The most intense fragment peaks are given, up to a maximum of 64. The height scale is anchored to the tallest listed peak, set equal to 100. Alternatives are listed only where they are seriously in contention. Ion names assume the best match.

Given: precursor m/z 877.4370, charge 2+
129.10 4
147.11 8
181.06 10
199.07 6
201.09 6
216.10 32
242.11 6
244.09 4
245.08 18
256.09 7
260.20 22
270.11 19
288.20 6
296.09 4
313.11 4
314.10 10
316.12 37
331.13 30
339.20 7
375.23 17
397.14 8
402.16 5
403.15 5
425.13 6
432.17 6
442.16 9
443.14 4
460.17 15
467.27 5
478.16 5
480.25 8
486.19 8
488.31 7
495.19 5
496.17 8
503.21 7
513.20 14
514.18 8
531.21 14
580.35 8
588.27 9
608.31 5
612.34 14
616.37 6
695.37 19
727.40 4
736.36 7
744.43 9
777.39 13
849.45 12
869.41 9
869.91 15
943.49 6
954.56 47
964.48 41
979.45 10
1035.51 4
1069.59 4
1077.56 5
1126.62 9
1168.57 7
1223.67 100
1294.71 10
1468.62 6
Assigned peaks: [(129.10, "y1-H2O"), (147.11, "y1"), (199.07, "b2-NH3"), (201.09, "EA internal"), (216.10, "b2"), (244.09, "QD internal"), (245.08, "DE internal"), (260.20, "y2"), (270.11, "PGD internal"), (313.11, "b3-H2O"), (314.10, "b3-NH3"), (316.12, "DEA internal"), (331.13, "b3"), (339.20, "PIQ internal"), (375.23, "y3"), (432.17, "a4"), (442.16, "b4-H2O"), (443.14, "b4-NH3"), (460.17, "b4"), (480.25, "PGDPI internal"), (488.31, "y4"), (503.21, "a5"), (513.20, "b5-H2O"), (514.18, "b5-NH3"), (531.21, "b5"), (580.35, "PIQQL internal"), (608.31, "PGDPIQ internal"), (612.34, "y11^2"), (616.37, "y5"), (695.37, "PIQQLN(deam) internal"), (727.40, "y6-NH3"), (744.43, "y6"), (954.56, "y8"), (1069.59, "y9"), (1126.62, "y10"), (1223.67, "y11"), (1294.71, "y12")]
Proposed sequence: SQDEAPGDPIQQLN(deam)LK (0.99)
PTMs: deamidation on N14; Chemical formula: C74H120N20O29; Theoretical neutral mass: 1752.8530 Da; Mass error: +3.7 ppm; Cleavages seen: 13 of 15; Protein match: Fermitin family homolog 3 (FERMT3, Q86UX7); Protein positions: 390-405; Order taken from the database: S1-Q2, P9-I10

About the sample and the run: Source organism: Homo sapiens. Cleaved with trypsin. Fragmented using HCD.